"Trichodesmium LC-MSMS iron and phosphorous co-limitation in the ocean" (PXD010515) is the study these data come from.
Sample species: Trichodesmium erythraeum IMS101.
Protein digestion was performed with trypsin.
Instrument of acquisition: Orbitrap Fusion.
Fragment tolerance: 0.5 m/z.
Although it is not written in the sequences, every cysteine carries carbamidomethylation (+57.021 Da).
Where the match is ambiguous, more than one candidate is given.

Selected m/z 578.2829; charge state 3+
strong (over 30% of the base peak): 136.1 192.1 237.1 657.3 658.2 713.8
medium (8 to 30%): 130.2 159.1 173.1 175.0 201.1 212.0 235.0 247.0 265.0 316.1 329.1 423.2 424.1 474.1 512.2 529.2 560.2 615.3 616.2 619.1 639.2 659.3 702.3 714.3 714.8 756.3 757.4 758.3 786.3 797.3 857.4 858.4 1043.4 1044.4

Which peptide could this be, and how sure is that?
YTVDPNWTVPHFEK
Confidence: 0.99

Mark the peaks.
immonium Y 136.1 | immonium W 159.1 | y3(2+) 212.0 | a2 237.1 | b2-18 247.0 | b2 265.0 | y5(2+) 329.1 | y3 423.2 | y4 560.2 | y5-18 639.2 | y5 657.3 | y5+i 658.2 | y6 756.3 | y6+i 757.4 | y7 857.4 | y7+i 858.4 | y8 1043.4

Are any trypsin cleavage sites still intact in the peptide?
None present.

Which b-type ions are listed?
b2.